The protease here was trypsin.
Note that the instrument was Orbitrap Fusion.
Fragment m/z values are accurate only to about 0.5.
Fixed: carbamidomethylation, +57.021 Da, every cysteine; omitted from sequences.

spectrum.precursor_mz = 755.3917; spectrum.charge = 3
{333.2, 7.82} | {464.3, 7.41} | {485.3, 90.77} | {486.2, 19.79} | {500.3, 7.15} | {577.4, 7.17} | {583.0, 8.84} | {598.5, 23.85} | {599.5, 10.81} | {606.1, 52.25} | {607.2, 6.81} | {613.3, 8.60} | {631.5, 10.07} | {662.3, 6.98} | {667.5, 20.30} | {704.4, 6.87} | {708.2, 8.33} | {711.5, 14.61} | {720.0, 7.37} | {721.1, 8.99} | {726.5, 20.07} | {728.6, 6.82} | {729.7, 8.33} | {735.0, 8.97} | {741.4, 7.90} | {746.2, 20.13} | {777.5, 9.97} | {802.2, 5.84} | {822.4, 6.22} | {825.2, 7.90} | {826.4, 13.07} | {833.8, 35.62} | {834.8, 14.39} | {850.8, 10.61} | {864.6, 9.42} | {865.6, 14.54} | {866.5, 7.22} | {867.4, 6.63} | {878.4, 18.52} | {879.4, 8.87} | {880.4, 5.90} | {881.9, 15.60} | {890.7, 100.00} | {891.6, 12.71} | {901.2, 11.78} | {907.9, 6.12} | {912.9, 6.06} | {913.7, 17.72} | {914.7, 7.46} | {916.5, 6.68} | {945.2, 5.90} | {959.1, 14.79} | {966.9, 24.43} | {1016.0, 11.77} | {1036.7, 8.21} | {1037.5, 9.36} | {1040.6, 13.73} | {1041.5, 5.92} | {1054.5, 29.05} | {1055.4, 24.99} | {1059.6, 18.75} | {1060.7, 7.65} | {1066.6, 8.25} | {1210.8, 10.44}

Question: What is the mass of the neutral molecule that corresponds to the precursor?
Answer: That works out to 2263.153 Da: (m/z − 1.00728) × 3.

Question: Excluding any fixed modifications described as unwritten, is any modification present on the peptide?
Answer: Modifications to report: none.

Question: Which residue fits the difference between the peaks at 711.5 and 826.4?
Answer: The gap is 114.9, which matches aspartate (D), residue mass 115.0.

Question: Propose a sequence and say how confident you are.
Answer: NAFMGTVEGFPSLSDIIPQLK (almost certain)

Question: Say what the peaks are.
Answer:
| m/z | ion |
|---|---|
| 333.2 | b3 |
| 464.3 | b4 |
| 485.3 | y4 |
| 486.2 | y4 isotope |
| 598.5 | y5 |
| 599.5 | y5 isotope |
| 606.1 | y11^2 |
| 667.5 | b13-H2O^2 |
| 704.4 | b7-NH3 |
| 708.2 | y13^2 |
| 711.5 | y6 |
| 720.0 | b14^2 |
| 777.5 | b15^2 |
| 826.4 | y7 |
| 833.8 | b16^2 |
| 890.7 | b17^2 |
| 901.2 | y17^2 |
| 913.7 | y8 |
| 914.7 | y8 isotope |
| 966.9 | y18^2 |
| 1054.5 | b10 |
| 1059.6 | b20^2 |
| 1210.8 | y11 |

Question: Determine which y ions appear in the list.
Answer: y4, y5, y6, y7, y8, y11, y13, y17 and y18.

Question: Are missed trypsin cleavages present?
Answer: None.

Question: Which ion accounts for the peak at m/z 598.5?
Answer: The peak at m/z 598.5 is assigned to y5, which represents the last 5 residues (IPQLK), charge 1+.

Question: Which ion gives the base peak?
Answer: The signal at m/z 890.7 corresponds to b17^2, namely the first 17 residues (NAFMGTVEGFPSLSDII), charge 2+.